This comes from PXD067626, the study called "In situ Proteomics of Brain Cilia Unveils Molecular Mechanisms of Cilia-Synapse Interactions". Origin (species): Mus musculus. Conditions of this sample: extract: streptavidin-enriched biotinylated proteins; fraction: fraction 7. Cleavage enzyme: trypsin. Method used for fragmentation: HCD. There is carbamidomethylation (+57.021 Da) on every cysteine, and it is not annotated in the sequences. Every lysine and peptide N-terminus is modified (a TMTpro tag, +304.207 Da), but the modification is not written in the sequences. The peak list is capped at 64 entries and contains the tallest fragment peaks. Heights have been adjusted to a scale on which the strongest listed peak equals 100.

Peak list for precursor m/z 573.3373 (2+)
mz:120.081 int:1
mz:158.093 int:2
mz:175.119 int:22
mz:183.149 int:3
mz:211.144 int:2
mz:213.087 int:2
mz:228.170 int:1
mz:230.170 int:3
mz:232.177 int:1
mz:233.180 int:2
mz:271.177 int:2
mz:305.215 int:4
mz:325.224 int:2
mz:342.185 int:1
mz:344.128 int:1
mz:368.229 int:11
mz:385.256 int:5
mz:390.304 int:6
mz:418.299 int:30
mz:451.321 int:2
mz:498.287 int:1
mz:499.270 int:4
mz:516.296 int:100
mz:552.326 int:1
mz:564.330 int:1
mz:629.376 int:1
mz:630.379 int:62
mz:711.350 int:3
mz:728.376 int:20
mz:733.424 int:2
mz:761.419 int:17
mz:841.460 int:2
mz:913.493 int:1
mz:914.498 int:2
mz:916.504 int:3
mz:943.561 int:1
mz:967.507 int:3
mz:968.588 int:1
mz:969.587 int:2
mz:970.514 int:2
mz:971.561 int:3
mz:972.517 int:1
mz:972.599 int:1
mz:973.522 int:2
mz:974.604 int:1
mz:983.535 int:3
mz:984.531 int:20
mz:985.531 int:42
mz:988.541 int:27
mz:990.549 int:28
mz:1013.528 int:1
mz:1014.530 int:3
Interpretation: LPDMPLR (prob. 85%)
PTMs: only the fixed ones; Elemental formula: C45[13C]7H89N11[15N]2O13S; Calculated monoisotopic mass: 1144.6599 Da; Error: +0.1 ppm; Matched intensity: 66%; Bonds covered: 4 of 6; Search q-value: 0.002; Source protein: Mitochondrial dynamics protein MID51 (Mief1, Q8BGV8); Protein positions: 176-182; Neutral mass: 1144.660 Da
Interpreted peaks:
m/z 516.296: y(4)
m/z 630.379: b(3)
m/z 418.299: b(1)
m/z 175.119: y(1)
m/z 728.376: y(6)
m/z 761.419: b(4)
m/z 368.229: y(3)-NH3
m/z 390.304: a(1)
m/z 385.256: y(3)
m/z 499.270: y(4)-NH3
m/z 305.215: intact tag
m/z 971.561: b(6)
m/z 711.350: y(6)-NH3
m/z 183.149: internal PL-CO
m/z 211.144: internal PL
m/z 158.093: y(1)-NH3
m/z 213.087: internal PD
m/z 733.424: a(4)
m/z 271.177: y(2)-NH3
m/z 498.287: y(4)-H2O
m/z 342.185: internal MPL
m/z 943.561: a(6)
m/z 344.128: internal PDM
m/z 564.330: prec-H2O²⁺